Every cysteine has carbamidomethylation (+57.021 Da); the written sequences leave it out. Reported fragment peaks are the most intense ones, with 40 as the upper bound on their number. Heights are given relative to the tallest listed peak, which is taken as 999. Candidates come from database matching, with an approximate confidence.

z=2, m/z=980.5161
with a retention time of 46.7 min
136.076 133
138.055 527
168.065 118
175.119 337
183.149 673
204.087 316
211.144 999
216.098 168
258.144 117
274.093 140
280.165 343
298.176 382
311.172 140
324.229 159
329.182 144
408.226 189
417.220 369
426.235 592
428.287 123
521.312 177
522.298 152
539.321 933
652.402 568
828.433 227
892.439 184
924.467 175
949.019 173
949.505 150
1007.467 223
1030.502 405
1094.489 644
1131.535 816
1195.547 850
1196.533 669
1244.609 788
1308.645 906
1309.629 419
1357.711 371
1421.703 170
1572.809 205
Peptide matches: {"IPLSQLLTSDNM[Oxidation]TINQR": "confident, 99%"}
Protein match: Extended synaptotagmin-2 (Esyt2, Q3TZZ7); Order not shown by the fragments: I1-P2, S4-Q5, N11-I14, N15-Q16
Assigned peaks: y1 175.119, y3 417.220, y7 892.439, y8 1007.467, y9 1094.489, y10 1195.547, y11 1308.645, y12 1421.703, b2 211.144, b3 324.229, b5 539.321, b6 652.402, y7-CH4SO 828.433, y10-CH4SO 1131.535, y12-CH4SO 1357.711, y14-CH4SO 1572.809, b5-H2O 521.312, b5-NH3 522.298, a2 183.149, internal SQ 216.098, internal PLS-H2O 280.165, internal PLS 298.176, internal LSQ-H2O 311.172, internal LSQ 329.182, internal PLSQ 426.235

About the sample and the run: The sample was sourced from Mus musculus. Experimental condition: strain: GAN-KP gastric cancer cells; material: extracellular vesicles from conditioned medium. Proteolysis: trypsin. Instrument of acquisition: Q Exactive.